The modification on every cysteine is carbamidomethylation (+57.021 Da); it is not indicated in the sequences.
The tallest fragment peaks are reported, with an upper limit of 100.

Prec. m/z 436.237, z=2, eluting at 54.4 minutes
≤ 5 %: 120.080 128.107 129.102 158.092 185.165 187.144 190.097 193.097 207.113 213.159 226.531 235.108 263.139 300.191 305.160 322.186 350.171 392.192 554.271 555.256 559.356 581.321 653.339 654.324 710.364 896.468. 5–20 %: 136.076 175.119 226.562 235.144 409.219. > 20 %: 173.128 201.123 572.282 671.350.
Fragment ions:
ion	m/z
immonium F	120.08
immonium Y	136.08
y1-NH3	158.09
a2	173.13
y1	175.12
int(LV-CO)	185.17
b2	201.12
int(SF-CO)	207.11
int(LV)	213.16
int(SF)	235.11
int(VY-CO)	235.14
int(VY)	263.14
b3	300.19
y2-NH3	305.16
y2	322.19
int(VYS)	350.17
y3-NH3	392.19
y3	409.22
y4-H2O	554.27
y4-NH3	555.26
y4	572.28
y5-H2O	653.34
y5-NH3	654.32
y5	671.35
Matches:
- SLVYSFR (very strong)
Mods: none
Calculated monoisotopic mass: 870.4600 Da
Intensity explained: 93%
Protein: ECF transporter S component (CBS1_05935, A0ABX5QS36)
Location: 182-188
Organism: Fervidobacterium changbaicum
Precursor neutral mass: 870.459 Da
Order not fixed by the main ion series: S1-L2

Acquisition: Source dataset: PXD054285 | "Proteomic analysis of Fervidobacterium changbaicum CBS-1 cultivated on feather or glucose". This one is from Fervidobacterium changbaicum. Sample details: strain: CBS-1; genome: CP026721. Digestion enzyme: trypsin. The instrument was Orbitrap Exploris 480.